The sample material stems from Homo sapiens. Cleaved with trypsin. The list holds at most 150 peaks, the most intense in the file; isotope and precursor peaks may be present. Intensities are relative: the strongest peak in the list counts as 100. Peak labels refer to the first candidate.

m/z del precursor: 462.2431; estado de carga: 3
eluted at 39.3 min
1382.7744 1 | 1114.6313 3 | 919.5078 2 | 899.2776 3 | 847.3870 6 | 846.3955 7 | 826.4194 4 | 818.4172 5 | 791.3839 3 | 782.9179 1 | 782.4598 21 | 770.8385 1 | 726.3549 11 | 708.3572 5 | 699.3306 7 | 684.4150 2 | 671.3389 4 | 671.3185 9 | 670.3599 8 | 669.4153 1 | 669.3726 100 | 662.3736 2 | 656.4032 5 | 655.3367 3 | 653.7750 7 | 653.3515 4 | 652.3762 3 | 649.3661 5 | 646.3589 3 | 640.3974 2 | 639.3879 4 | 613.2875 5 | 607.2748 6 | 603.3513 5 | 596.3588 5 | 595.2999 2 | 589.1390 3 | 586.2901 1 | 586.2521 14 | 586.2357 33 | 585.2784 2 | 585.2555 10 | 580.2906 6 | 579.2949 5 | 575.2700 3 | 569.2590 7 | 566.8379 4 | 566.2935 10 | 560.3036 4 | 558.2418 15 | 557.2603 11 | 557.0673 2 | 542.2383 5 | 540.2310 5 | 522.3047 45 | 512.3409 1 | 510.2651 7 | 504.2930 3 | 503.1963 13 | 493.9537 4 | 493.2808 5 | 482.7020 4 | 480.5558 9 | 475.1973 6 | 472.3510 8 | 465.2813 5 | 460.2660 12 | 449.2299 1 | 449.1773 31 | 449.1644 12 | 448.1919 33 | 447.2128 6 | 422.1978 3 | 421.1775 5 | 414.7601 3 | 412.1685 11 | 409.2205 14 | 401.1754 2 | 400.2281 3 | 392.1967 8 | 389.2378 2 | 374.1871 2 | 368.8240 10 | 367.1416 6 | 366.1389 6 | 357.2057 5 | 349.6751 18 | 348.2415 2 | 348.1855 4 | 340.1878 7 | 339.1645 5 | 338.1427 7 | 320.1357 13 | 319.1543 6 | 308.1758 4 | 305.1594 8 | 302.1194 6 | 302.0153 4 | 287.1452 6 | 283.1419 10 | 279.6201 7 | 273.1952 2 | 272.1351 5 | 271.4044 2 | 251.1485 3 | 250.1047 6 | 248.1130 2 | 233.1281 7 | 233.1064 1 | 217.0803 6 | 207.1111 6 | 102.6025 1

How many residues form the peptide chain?
Length: 11 residues.

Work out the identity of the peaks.
b2-H2O = 248.1130; internal HI = 251.1485; y2-NH3 = 305.1594; b3-H2O = 319.1543; b3-NH3 = 320.1357; b6-H2O^2 = 349.6751; y3-NH3 = 392.1967; y3 = 409.2205; b4-H2O = 448.1919; b4-NH3 = 449.1773; y7^2 = 460.2660; y4-H2O = 504.2930; y4 = 522.3047; y9^2 = 560.3036; b5-H2O = 585.2555; b5-NH3 = 586.2357; y5 = 669.3726; b6-NH3 = 699.3306; y6 = 782.4598; b7-NH3 = 846.3955; y7 = 919.5078

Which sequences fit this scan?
{"QHAEHIFLSFR": "99%"}